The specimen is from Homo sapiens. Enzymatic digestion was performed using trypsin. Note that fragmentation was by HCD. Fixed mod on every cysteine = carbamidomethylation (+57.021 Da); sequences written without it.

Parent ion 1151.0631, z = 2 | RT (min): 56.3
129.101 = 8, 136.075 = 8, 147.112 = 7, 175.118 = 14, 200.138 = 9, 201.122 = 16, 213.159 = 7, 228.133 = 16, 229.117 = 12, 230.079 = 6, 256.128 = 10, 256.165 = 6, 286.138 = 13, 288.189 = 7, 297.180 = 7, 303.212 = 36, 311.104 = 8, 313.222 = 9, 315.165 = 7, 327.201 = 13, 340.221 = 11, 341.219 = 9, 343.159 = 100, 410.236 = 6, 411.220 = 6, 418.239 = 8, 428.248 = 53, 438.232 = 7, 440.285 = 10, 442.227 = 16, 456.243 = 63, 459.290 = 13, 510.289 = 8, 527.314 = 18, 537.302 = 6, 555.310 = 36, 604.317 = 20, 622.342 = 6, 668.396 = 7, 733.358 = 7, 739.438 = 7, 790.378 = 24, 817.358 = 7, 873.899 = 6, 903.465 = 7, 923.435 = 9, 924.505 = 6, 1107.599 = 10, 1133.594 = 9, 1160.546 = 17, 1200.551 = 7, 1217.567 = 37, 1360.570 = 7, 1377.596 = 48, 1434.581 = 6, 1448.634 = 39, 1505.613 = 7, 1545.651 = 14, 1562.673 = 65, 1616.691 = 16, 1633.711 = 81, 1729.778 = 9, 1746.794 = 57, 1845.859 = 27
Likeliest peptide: DLGGIVLANACGPCIGQ(deam)WDRK (confident, 99%)
Modifications: deamidation on Q17; Calculated mass: 2300.1042 Da; Precursor error: +3.2 ppm; Cleavages seen: 18 of 20; Protein match: Aconitate hydratase, mitochondrial (ACO2, Q99798); Residues: 438-458; Organism: Homo sapiens; Measured neutral mass: 2300.112 Da
Peak assignments: 343.159: b4, 1633.711: y14, 1562.673: y13, 456.243: b5, 1746.794: y15, 428.248: a5, 1377.596: y11, 1448.634: y12, 1217.567: y10, 303.212: y2, 555.310: b6, 1845.859: y16, 790.378: y6, 604.317: y4, 527.314: a6, 1160.546: y9, 1616.691: y14-NH3, 201.122: a2, 228.133: int. LGG, 1545.651: y13-NH3, 286.138: b3, 327.201: int. GGIV, 229.117: b2, 1729.778: y15-NH3, 341.219: int. LGGI, 923.435: y16++, 418.239: y3, 129.101: y1-H2O, 213.159: int. IV, 668.396: b7, 1360.570: y11-NH3, 903.465: y7, 817.358: y14++, 147.112: y1, 438.232: b5-H2O, 315.165: a4, 733.358: y5, 537.302: b6-H2O, 924.505: b10, 873.899: y15++